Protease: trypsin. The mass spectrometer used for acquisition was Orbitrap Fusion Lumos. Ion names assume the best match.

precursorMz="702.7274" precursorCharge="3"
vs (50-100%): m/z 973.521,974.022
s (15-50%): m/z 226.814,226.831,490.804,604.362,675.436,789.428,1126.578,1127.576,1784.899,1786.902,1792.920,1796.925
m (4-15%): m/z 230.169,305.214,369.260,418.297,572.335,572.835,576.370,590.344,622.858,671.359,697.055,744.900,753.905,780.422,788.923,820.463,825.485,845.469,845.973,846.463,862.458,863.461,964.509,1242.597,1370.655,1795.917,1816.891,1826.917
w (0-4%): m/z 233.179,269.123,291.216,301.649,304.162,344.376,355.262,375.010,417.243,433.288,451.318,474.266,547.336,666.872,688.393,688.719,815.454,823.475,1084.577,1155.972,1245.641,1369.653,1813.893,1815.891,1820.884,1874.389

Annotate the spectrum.
304.162 (y2 +ER), 417.243 (y3 +L), 688.393 (y6 +SAL), 862.458 (y8 +SS), 1126.578 (y10 +YT), 1369.653 (y12 +QD), 369.260 (b1^2 +[TMTpro]-K[TMTpro]), 433.288 (b2^2 +Q), 490.804 (b3^2 +D), 572.335 (b4^2 +Y), 622.858 (b5^2 +T), 788.923 (b9^2), 845.469 (b10^2 +L), 744.900 (b8-NH3^2), 697.055 (parent-NH3^3), 305.214 (tag ion), 789.428 (b9^2 M+1), 863.461 (y8 M+1)

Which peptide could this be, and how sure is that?
  [TMTpro]-K[TMTpro]QDYTSSSALLER | 99%

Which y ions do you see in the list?
y2, y3, y6, y8, y10 and y12.